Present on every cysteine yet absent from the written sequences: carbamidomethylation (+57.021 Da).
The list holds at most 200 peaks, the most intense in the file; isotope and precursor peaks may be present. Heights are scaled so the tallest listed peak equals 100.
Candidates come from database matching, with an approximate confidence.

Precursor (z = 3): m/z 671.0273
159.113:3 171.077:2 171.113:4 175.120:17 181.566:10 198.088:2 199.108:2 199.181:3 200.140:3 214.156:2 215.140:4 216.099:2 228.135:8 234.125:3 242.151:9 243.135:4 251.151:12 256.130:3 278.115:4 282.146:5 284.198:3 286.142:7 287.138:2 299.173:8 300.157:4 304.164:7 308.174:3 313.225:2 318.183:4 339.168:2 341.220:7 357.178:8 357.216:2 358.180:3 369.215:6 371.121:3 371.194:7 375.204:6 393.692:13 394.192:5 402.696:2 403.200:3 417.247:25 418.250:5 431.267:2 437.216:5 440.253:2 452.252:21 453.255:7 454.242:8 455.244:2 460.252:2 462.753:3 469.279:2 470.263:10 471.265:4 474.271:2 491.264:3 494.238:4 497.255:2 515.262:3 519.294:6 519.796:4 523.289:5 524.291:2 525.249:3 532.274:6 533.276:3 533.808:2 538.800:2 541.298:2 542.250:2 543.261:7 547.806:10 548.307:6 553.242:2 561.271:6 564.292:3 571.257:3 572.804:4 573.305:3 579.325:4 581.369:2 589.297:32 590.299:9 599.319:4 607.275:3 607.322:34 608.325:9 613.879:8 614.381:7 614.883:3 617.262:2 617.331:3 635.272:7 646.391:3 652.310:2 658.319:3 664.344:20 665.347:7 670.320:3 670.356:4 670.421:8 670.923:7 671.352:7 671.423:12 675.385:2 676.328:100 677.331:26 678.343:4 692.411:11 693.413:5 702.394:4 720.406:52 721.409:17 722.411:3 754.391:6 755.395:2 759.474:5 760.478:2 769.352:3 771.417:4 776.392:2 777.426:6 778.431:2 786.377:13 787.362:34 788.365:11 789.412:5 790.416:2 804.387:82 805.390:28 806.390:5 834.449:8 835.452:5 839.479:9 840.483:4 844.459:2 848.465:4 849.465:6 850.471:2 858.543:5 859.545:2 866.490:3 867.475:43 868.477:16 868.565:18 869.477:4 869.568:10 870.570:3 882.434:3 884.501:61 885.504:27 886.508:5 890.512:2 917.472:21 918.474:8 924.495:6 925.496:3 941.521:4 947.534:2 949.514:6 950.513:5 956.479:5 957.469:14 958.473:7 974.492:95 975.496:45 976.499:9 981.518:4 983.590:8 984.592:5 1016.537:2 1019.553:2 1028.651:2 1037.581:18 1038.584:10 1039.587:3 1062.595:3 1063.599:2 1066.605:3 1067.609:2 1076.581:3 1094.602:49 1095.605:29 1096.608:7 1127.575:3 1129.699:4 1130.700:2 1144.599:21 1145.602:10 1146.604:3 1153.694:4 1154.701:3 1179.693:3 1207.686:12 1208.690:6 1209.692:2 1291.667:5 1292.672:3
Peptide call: LHGEK(+42.01)LFK(+42.01)GLQSGDLER (strong, 90%)
Error: +3.3 ppm
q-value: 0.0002
Protein's organism: Saccharomyces cerevisiae
Residues whose order the peaks leave open: L1-H2
Matched peaks: y1 175.120, y2 304.164, y3 417.247, y4 532.274, y5 589.297, y6 676.328, y7 804.387, y7++ 402.696, y8 917.472, y9 974.492, y10 1144.599, y10++ 572.804, y11 1291.667, b2 251.151, b3 308.174, b4 437.216, b5 607.322, b6 720.406, b7 867.475, b8 1037.581, b8++ 519.294, b9 1094.602, b9++ 547.806, b10 1207.686, y2-NH3 287.138, y6-H2O 658.319, y7-H2O 786.377, y7-NH3 787.362, y7-H2O++ 393.692, y9-H2O 956.479, y9-NH3 957.469, y10-NH3 1127.575, y10-NH3++ 564.292, b6-H2O 702.394, b7-H2O 849.465, b9-H2O++ 538.800, a5 579.325, a6 692.411, a7 839.479, a9 1066.605, a10 1179.693, int GL 171.113, int QS-H2O 198.088, int K(+42.01)G-CO 200.140, int LQ-CO 214.156, int LE-CO 215.140, int QS 216.099, int K(+42.01)G 228.135, int LQ 242.151, int LE 243.135, int EK(+42.01)-H2O 282.146, int K(+42.01)L 284.198, int GDL 286.142, int GLQ 299.173, int EK(+42.01) 300.157, int FK(+42.01) 318.183, int GEK(+42.01)-H2O 339.168, int K(+42.01)GL 341.220, int GEK(+42.01) 357.178, int FK(+42.01)G 375.204, int K(+42.01)LF 431.267, int K(+42.01)GLQ 469.279, int GEK(+42.01)L 470.263, int HGEK(+42.01) 494.238, int GEK(+42.01) 13C 358.180, y7-H2O++ 13C 394.192, y3 13C 418.250, int GEK(+42.01)L 13C 471.265, b8++ 13C 519.796, y4 13C 533.276, b9++ 13C 548.307, y10++ 13C 573.305, y5 13C 590.299, b5 13C 608.325, y6 13C 677.331, a6 13C 693.413, b6 13C 721.409, b6 13C2 722.411, y7-NH3 13C 788.365, y7 13C 805.390, y7 13C2 806.390, a7 13C 840.483, b7-H2O 13C 850.471, b7 13C 868.477, b7 13C2 869.477, y8 13C 918.474, y9-NH3 13C 958.473, y9 13C 975.496, y9 13C2 976.499, b8 13C 1038.584, b8 13C2 1039.587, a9 13C 1067.609, b9 13C 1095.605, b9 13C2 1096.608, y10 13C 1145.602, y10 13C2 1146.604, b10 13C 1208.690, b10 13C2 1209.692, y11 13C 1292.672

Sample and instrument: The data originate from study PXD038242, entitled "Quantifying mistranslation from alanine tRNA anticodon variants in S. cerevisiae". The sample is from Saccharomyces cerevisiae. The sample: material: cells; medium: medium lacking leucine and uracil. For digestion, trypsin was used. Instrument: Orbitrap Eclipse, HCD.